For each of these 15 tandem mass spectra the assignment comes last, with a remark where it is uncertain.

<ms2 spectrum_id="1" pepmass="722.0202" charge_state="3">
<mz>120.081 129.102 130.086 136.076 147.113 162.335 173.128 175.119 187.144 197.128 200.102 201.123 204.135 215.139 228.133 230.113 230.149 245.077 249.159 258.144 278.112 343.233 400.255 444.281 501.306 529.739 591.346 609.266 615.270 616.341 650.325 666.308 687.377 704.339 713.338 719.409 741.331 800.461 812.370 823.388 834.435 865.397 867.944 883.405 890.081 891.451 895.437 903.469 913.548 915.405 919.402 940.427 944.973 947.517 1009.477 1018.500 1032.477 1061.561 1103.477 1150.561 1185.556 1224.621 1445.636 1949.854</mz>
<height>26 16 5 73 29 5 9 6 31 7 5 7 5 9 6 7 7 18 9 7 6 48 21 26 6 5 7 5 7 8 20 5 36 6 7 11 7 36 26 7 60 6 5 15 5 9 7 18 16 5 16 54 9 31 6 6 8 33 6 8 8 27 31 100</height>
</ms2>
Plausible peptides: {"EGAAH(+57.02)AFAQYNLDQFTPVK": "45%", "(+57.02)-EGAAHAFAQYNLDQFTPVK": "15%", "E(+57.02)GAAHAFAQYNLDQFTPVK": "10%"}
Explained peaks, taking the likeliest candidate: 120.081 = Imm-F | 129.102 = y(1)-H2O | 130.086 = y(1)-NH3 | 136.076 = Imm-Y | 147.113 = y(1) | 197.128 = internal PV | 200.102 = internal AQ | 228.133 = internal NL | 230.113 = a(3) | 278.112 = internal YN | 343.233 = y(3) | 444.281 = y(4) | 591.346 = y(5) | 609.266 = b(11)²⁺ | 713.338 = a(7) | 719.409 = y(6) | 741.331 = b(7) | 812.370 = b(8) | 834.435 = y(7) | 940.427 = b(9) | 944.973 = y(16)-H2O²⁺ | 947.517 = y(8) | 1009.477 = b(18)²⁺ | 1061.561 = y(9) | 1103.477 = b(10) | 1224.621 = y(10) | 1445.636 = b(13)

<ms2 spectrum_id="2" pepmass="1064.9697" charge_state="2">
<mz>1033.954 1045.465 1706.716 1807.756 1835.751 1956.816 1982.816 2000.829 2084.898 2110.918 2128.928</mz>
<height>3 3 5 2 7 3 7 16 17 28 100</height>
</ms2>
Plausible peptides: {"ATSNVFAMFDQSQIQEFK plus a calcium ion in place of two protons (+37.947 Da), site not determined": "40%"}
Explained peaks: 1045.465 = y(8) | 1807.756 = a(16) | 1835.751 = b(16) | 1956.816 = y(16) | 1982.816 = b(17) | 2128.928 = p

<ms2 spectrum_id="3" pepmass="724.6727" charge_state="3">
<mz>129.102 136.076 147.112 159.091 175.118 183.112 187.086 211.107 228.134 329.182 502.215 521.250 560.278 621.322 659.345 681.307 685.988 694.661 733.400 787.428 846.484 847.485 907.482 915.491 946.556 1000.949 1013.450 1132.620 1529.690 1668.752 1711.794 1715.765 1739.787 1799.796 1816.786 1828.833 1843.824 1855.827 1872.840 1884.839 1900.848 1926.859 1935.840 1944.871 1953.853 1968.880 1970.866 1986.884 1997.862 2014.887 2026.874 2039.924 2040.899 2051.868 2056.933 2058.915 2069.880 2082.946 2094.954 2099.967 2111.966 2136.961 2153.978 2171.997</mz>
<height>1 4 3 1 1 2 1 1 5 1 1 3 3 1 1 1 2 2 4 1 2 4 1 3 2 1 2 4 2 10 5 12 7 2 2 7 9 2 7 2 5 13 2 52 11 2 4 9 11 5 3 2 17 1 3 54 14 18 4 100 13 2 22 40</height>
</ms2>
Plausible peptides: no confident match

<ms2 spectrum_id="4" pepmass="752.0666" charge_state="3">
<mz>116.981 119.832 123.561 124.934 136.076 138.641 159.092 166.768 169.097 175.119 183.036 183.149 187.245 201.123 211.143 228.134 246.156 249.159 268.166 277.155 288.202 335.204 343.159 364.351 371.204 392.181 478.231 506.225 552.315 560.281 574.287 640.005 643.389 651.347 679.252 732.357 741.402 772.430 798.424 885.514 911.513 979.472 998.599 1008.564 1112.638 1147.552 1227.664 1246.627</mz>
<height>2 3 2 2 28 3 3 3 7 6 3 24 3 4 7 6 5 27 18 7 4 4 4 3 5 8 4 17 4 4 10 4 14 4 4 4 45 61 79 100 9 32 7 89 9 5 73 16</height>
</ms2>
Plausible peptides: {"ASPSPT(+27.99)DPVVPAVPIGPPPAGFR": "30%"}
Explained peaks: 175.119 = y(1) | 228.134 = a(3) | 268.166 = internal VPA | 343.159 = b(4) | 371.204 = y(7)²⁺ | 741.402 = y(7) | 798.424 = y(8) | 911.513 = y(9) | 979.472 = b(10) | 1008.564 = y(10) | 1147.552 = b(12) | 1246.627 = b(13)

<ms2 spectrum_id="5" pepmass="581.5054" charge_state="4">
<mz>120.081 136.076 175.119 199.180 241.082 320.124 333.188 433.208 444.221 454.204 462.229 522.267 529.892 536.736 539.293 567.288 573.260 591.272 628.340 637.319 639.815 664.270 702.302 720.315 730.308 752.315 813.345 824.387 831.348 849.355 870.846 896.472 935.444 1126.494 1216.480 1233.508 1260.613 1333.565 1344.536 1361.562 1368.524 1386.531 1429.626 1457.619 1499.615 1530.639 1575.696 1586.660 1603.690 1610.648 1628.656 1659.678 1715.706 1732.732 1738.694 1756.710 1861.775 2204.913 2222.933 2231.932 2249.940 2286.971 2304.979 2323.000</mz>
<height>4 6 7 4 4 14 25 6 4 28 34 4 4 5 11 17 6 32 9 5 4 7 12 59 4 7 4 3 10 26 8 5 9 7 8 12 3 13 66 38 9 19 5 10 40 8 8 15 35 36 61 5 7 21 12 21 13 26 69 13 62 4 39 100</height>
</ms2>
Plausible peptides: not identified

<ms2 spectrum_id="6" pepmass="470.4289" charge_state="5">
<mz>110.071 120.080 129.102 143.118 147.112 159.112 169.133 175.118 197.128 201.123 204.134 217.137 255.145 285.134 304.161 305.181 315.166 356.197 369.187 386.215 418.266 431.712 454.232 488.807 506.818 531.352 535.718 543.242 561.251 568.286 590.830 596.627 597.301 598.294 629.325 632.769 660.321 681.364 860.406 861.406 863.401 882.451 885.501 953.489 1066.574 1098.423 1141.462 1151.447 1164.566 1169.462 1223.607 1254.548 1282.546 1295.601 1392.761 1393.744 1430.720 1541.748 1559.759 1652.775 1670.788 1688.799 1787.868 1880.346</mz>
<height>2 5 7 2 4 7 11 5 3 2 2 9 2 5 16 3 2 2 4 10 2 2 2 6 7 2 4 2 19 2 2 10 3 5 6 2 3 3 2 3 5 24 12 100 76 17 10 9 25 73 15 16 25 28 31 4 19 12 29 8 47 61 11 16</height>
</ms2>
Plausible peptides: {"KSESEVEEAAAIIAQRPDNPR + a calcium ion in place of two protons (+37.947 Da) (site open)": "90%"}
Explained peaks: 175.118 = y(1) | 255.145 = y(2)-NH3 | 356.197 = y(9)³⁺ | 369.187 = y(3)-NH3 | 386.215 = y(3) | 543.242 = b(5)-H2O | 561.251 = b(5) | 596.627 = y(16)³⁺ | 598.294 = y(5) | 632.769 = b(12)-H2O²⁺ | 660.321 = b(6) | 882.451 = y(7) | 953.489 = y(8) | 1066.574 = y(9) | 1098.423 = b(10) | 1141.462 = a(11) | 1151.447 = b(11)-H2O | 1169.462 = b(11) | 1254.548 = a(12) | 1282.546 = b(12) | 1392.761 = y(13) | 1541.748 = y(14)-H2O | 1559.759 = y(14) | 1670.788 = y(15)-H2O | 1688.799 = y(15) | 1787.868 = y(16)

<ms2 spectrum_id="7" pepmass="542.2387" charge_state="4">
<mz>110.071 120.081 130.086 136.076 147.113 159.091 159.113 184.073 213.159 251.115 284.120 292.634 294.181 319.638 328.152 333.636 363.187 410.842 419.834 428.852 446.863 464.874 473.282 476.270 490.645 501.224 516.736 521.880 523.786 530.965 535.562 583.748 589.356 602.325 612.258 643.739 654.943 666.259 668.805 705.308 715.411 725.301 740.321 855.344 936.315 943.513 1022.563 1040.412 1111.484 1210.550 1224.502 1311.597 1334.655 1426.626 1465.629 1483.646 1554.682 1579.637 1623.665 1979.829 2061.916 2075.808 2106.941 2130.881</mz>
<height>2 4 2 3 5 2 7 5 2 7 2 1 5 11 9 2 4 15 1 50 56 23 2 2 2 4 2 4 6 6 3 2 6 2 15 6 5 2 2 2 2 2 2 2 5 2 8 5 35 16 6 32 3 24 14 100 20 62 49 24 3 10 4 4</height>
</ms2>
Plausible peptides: {"SVHC(+57.02)QAGDTVGEGDLLVELE, carrying a calcium ion in place of two protons (+37.947 Da) at an undetermined site": "40%"}
Explained peaks: 110.071 = Imm-H | 159.113 = a(2) | 213.159 = internal LV | 333.636 = b(6)-NH3²⁺ | 612.258 = b(5) | 666.259 = b(6)-NH3 | 740.321 = b(7) | 855.344 = b(8) | 1111.484 = y(10) | 1210.550 = y(11) | 1224.502 = b(12)-NH3 | 1311.597 = y(12) | 1426.626 = y(13) | 1465.629 = y(14)-H2O | 1483.646 = y(14) | 1554.682 = y(15) | 1979.829 = y(18)

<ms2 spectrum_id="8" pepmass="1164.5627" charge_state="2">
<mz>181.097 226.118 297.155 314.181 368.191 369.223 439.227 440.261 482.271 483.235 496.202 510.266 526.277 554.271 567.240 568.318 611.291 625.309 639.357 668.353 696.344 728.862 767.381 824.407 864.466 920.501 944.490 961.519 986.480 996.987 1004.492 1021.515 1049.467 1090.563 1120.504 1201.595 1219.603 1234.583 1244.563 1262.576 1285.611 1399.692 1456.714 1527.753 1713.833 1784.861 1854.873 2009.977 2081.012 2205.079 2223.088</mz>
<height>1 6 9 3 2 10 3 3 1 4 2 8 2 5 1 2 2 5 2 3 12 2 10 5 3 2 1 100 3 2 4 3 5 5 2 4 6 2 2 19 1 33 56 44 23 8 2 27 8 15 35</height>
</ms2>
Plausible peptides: not identified

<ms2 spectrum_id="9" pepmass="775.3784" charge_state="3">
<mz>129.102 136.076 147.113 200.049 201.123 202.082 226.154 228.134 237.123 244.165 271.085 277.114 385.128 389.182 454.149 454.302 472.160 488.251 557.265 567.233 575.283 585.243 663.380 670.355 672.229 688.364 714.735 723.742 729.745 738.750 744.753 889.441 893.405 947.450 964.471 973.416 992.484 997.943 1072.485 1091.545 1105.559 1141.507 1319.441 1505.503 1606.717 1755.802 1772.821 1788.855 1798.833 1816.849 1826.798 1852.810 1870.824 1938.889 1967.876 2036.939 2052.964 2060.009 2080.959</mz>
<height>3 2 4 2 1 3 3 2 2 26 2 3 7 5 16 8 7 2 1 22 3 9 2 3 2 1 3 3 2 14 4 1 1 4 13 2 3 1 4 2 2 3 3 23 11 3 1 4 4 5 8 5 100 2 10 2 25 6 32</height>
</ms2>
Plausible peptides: {"YTPVQQGPVGVNVTYGGDPIPK + a calcium ion in place of two protons (+37.947 Da) (site open)": "25%"}
Explained peaks: 129.102 = y(1)-H2O | 136.076 = Imm-Y | 147.113 = y(1) | 201.123 = internal VT | 226.154 = y(2)-H2O | 228.134 = internal VQ | 237.123 = a(2) | 244.165 = y(2) | 454.302 = y(4) | 1852.810 = b(18)-H2O | 1870.824 = b(18) | 1967.876 = b(19) | 2052.964 = a(20) | 2060.009 = y(20) | 2080.959 = b(20)

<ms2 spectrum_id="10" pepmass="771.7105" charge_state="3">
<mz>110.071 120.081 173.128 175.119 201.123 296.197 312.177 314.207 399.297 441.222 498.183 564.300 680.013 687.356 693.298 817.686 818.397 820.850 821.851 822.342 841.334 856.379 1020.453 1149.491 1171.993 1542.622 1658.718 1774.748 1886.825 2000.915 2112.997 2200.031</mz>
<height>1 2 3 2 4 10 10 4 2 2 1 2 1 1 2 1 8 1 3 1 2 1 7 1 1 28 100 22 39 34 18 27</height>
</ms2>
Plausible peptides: {"ISLLLDPGSFVESDMFVEHR plus a sodium ion in place of a proton (+21.982 Da), site not determined": "90%"}
Explained peaks: 110.071 = Imm-H | 120.081 = Imm-F | 173.128 = a(2) | 175.119 = y(1) | 201.123 = b(2) | 296.197 = b(3)-H2O | 312.177 = y(2) | 314.207 = b(3) | 441.222 = y(3) | 687.356 = y(5) | 818.397 = y(6) | 1020.453 = y(8) | 1658.718 = y(14) | 1886.825 = y(16) | 2112.997 = y(18) | 2200.031 = y(19)

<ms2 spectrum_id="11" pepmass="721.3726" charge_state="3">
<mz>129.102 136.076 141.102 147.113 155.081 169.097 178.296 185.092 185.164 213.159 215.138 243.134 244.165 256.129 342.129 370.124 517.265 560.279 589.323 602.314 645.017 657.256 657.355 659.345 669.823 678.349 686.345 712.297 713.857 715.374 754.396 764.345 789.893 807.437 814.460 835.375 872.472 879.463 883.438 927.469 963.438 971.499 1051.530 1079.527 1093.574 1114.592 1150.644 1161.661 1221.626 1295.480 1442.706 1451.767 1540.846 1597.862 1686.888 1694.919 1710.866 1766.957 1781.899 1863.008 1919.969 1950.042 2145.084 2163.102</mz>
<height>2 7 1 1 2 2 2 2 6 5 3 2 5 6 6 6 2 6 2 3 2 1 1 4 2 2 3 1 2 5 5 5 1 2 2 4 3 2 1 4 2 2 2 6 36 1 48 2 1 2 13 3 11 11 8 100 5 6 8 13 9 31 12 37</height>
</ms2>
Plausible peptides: {"ELYERPPH(+57.02)LYAVANAAYK": "20%", "ELYE(+57.02)RPPHLYAVANAAYK": "15%"}
Explained peaks, taking the likeliest candidate: 129.102 = y(1)-H2O | 136.076 = Imm-Y | 147.113 = y(1) | 215.138 = a(2) | 243.134 = b(2) | 669.823 = b(10)-NH3²⁺ | 713.857 = b(11)²⁺ | 715.374 = p-H2O³⁺ | 807.437 = y(8) | 1051.530 = a(8) | 1079.527 = b(8) | 1710.866 = b(14) | 1781.899 = b(15) | 1919.969 = y(16)

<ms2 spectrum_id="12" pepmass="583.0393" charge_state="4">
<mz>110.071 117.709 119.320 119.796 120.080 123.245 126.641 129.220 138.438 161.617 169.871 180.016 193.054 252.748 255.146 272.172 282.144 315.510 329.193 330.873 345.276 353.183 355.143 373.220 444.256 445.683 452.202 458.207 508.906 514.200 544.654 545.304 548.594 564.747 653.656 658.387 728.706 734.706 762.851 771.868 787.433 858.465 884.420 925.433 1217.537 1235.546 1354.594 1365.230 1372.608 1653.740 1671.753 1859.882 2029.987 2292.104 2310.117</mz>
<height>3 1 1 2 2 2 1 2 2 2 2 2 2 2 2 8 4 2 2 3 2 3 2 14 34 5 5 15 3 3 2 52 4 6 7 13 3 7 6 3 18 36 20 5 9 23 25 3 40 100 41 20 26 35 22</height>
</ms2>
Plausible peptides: {"EGLAVAEEALVDHVAELTATPR and a calcium ion in place of two protons (+37.947 Da), position not fixed by the fragments": "90%"}
Explained peaks: 110.071 = Imm-H | 255.146 = y(2)-NH3 | 272.172 = y(2) | 282.144 = b(3)-H2O | 353.183 = b(4)-H2O | 373.220 = y(3) | 444.256 = y(4) | 545.304 = y(5) | 653.656 = y(18)³⁺ | 658.387 = y(6) | 762.851 = b(15)-H2O²⁺ | 787.433 = y(7) | 858.465 = y(8) | 1217.537 = b(12)-H2O | 1235.546 = b(12) | 1354.594 = b(13)-H2O | 1372.608 = b(13) | 1653.740 = b(16)-H2O | 1671.753 = b(16) | 1859.882 = y(17) | 2029.987 = y(19)

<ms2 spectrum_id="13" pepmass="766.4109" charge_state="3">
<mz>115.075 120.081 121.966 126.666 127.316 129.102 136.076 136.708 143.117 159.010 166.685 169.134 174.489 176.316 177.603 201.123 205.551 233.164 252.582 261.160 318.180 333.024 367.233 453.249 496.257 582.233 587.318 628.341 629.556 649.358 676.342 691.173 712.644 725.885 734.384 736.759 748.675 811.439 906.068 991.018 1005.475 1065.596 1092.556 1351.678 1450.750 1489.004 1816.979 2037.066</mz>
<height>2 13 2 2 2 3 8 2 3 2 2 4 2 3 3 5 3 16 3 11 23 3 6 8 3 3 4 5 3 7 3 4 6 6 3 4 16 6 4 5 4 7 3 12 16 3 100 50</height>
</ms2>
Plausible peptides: {"IFGYPVGIVGNN(+0.98)GVLFSESAKK": "75%", "IFGYPVGIVGN(+0.98)NGVLFSESAKK": "10%"}
Explained peaks, taking the likeliest candidate: 120.081 = Imm-F | 129.102 = y(1)-H2O | 136.076 = Imm-Y | 233.164 = a(2) | 261.160 = b(2) | 318.180 = b(3) | 367.233 = internal PVGI | 649.358 = y(6) | 676.342 = y(13)²⁺ | 725.885 = y(14)²⁺ | 734.384 = b(7) | 1065.596 = y(10) | 1092.556 = y(21)²⁺ | 1351.678 = y(13) | 1450.750 = y(14) | 1816.979 = y(18) | 2037.066 = y(20)

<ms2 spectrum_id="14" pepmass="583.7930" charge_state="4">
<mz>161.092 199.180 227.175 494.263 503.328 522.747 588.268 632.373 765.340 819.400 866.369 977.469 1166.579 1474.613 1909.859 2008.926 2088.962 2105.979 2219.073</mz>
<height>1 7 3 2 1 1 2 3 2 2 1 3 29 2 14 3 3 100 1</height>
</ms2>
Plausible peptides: {"ILPVFDEPPNPTNVEESLKR, carrying a calcium ion in place of two protons (+37.947 Da) at an undetermined site": "40%"}
Explained peaks: 199.180 = a(2) | 227.175 = b(2) | 503.328 = y(4) | 588.268 = y(15)³⁺ | 632.373 = y(5) | 1166.579 = p²⁺ | 1909.859 = y(16) | 2008.926 = y(17) | 2088.962 = y(18)-NH3 | 2105.979 = y(18) | 2219.073 = y(19)

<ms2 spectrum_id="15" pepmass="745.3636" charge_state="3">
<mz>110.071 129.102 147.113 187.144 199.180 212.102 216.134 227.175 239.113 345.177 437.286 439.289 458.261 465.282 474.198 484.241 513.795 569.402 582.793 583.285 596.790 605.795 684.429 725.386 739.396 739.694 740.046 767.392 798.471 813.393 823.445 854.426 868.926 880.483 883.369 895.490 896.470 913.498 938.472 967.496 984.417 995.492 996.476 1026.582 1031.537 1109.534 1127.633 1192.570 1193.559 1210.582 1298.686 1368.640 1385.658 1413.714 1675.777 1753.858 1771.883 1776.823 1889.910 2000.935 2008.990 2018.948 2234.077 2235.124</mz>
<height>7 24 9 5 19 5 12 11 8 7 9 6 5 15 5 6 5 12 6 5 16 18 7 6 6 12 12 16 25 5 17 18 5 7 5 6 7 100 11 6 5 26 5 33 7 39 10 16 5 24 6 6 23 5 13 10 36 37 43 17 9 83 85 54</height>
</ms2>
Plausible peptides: {"SKELTTEIDNNIEQISSYK and a sodium ion in place of a proton (+21.982 Da), position not fixed by the fragments": "90%"}
Explained peaks: 129.102 = y(1)-H2O | 147.113 = y(1) | 216.134 = b(2) | 345.177 = b(3) | 458.261 = b(4) | 484.241 = y(4) | 725.386 = y(6) | 739.694 = p-NH3³⁺ | 854.426 = y(7) | 1675.777 = y(14) | 1776.823 = y(15) | 1889.910 = y(16) | 2000.935 = y(17)-H2O | 2018.948 = y(17) | 2234.077 = p

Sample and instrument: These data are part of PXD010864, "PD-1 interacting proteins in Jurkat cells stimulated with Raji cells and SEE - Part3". The sample under study is from Homo sapiens. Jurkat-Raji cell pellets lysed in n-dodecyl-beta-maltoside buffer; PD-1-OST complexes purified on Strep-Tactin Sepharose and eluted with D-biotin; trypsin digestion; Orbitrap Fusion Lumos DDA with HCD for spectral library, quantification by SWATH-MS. Digestion was done with trypsin. Tandem mass spectra were obtained on Orbitrap Fusion Lumos. Processing: isotope clusters collapsed and converted to charge 1; other peaks left as measured.